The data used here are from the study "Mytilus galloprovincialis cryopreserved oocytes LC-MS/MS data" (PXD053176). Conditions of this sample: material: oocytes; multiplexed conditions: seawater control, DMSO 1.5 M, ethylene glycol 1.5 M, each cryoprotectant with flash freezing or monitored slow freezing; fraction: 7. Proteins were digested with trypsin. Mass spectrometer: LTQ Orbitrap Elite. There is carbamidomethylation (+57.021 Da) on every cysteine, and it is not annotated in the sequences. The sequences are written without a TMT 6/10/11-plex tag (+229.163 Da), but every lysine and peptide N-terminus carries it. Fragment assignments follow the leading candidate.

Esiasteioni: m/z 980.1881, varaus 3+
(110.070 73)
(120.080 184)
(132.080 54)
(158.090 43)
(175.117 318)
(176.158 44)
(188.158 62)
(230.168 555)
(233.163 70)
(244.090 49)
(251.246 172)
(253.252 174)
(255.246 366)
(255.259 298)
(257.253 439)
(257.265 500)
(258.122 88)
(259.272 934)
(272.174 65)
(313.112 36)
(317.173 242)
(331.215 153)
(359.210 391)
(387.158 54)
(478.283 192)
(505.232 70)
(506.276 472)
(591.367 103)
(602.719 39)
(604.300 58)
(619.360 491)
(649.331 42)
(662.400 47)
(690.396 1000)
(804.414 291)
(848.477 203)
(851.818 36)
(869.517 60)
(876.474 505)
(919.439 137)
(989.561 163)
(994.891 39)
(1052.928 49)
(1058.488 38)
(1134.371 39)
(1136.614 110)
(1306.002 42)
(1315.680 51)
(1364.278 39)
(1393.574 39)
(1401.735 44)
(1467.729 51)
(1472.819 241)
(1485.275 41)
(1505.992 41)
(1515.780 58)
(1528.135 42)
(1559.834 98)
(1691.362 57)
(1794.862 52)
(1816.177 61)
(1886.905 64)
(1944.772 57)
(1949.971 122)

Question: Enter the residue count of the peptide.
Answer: Residues: 21.

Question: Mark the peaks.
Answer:
  175.117 y1
  505.232 y4
  604.300 y5
  804.414 y7
  919.439 y8
  1472.819 y11
  1559.834 y12
  359.210 b1
  506.276 b2
  619.360 b3
  690.396 b4
  876.474 b5
  989.561 b6
  1136.614 b7
  158.090 y1-NH3
  387.158 y3-NH3
  331.215 a1
  478.283 a2
  591.367 a3
  662.400 a4
  848.477 a5
  244.090 int(NE)
  258.122 int(AW)
  869.517 int(PVKDTV)
  120.080 imm F
  230.168 whole tag

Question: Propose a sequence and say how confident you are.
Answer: EFLAWLFNESPVKDTVVTNDR
Chance of being right: 99%

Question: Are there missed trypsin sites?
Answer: 1, C-terminal to K13.

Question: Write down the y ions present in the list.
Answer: y1, y4, y5, y7, y8, y11 and y12.

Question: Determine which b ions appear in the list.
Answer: b1, b2, b3, b4, b5, b6 and b7.